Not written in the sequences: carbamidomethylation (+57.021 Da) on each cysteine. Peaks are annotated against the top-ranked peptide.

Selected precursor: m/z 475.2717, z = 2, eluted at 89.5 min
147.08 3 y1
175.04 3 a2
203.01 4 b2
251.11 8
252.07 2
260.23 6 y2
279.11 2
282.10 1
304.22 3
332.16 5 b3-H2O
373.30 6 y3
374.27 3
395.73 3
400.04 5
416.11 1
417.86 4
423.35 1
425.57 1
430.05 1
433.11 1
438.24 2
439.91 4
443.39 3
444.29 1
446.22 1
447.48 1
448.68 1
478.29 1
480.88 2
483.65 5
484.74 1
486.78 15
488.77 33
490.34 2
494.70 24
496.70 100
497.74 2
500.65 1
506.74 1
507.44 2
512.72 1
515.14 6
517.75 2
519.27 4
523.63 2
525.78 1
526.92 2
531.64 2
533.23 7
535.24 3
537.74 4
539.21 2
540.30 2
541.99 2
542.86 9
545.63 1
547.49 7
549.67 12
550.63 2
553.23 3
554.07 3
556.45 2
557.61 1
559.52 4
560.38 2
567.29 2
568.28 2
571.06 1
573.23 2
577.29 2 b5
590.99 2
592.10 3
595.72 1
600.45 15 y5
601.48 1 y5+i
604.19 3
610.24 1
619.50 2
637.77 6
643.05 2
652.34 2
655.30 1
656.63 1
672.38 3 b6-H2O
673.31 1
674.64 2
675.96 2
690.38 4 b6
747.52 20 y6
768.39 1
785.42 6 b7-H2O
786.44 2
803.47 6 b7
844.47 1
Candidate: DSFNILIK, 99%
Theoretical neutral mass: 948.5280 Da | Mass error: +0.9 ppm | Explained intensity: 19% | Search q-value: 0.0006 | From protein: Staphylococcal nuclease domain-containing protein 1 (snd1, Q9Y7U7) | Neutral mass: 948.529 Da | Residues whose order the peaks leave open: D1-S2, N4-I5

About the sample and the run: The sample was obtained from Schizosaccharomyces pombe OY26. Sample conditions: strain: oy26; material: whole cell lysate; extract: in-gel digest with AspN. Protease: Asp-N. Fragmentation by CID; spectra measured on LTQ Orbitrap Elite. Fragment m/z values are accurate only to about 0.5.